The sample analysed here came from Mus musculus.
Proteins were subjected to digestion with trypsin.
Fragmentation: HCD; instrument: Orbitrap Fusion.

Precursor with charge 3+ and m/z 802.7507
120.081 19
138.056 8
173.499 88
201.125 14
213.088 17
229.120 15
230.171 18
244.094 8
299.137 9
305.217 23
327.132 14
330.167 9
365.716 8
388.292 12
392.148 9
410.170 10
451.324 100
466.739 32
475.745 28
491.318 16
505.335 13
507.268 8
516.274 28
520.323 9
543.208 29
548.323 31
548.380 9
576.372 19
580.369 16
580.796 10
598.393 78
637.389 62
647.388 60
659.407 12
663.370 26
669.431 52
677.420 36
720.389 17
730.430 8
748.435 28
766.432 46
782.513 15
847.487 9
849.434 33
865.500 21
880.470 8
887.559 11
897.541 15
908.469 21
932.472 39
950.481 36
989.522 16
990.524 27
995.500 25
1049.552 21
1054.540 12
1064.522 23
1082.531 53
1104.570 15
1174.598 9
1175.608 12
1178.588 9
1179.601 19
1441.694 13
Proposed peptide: [TMTpro]-GWVTC[Carbamidomethyl]SSPDNTDLAFK[TMTpro]
ID confidence: confident
Runners-up: -
Molecular formula: C94[13C]14H166N22[15N]4O33S | Precursor error: +5.0 ppm | Matched intensity: 42% | Taxon: Mus musculus | Residues whose order the peaks leave open: G1-W2, P8-T11
Fragment matches:
451.324	y1
598.393	y2
647.388	b3
1082.531	b7
669.431	y3
548.323	b2
543.208	int PDNTD
748.435	b4
995.500	b6
305.217	tag ion
1064.522	b7-H2O
908.469	b5
120.081	imm F
782.513	y4
897.541	y5
327.132	int PDN
1054.540	a7
520.323	a2
330.167	int TDL
730.430	b4-H2O
880.470	a5
Probably co-isolated: [TMTpro]-SVGDGETVEFDVVEGEK[TMTpro]/3 at m/z 802.09, with b2 491.318, y2 580.369, y3 637.389, b4 663.370, b5 720.389, y4 766.432, b6 849.434, y5 865.500, b7 950.481, b8 1049.552, b9 1178.588